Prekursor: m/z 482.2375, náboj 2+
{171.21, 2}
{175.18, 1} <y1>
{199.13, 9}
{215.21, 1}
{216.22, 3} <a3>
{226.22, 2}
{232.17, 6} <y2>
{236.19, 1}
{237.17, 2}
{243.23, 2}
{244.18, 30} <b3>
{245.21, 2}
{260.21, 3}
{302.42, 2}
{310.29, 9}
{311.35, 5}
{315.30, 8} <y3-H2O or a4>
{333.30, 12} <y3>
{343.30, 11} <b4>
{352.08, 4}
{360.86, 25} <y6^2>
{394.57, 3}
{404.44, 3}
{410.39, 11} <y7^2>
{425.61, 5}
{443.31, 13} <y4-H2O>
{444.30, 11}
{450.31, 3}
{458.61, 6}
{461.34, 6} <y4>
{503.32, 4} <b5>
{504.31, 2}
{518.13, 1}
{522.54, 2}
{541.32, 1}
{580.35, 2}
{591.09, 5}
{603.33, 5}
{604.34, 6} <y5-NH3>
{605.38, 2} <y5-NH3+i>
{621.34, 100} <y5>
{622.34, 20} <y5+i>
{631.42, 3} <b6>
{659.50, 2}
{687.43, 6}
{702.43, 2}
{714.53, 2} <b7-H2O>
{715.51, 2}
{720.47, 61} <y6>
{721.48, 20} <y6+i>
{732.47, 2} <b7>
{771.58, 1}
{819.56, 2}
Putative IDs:
1. SGVVC[+57.0215]QTGR | 0.99
Modifications: carbamidomethylation on C5
Calculated mass: 962.4604 Da
Precursor mass error: +0.1 ppm
Bond coverage: 7 of 8
Species: Homo sapiens
Neutral mass: 962.460 Da

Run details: The sample analysed here came from Homo sapiens. The sample: strain: MDA-MB-231; material: cells; extract: avidin pulldown of biotinylated proteins. The protease here was trypsin. Instrument of acquisition: LTQ Orbitrap Velos. Fragment m/z values are accurate only to about 0.5.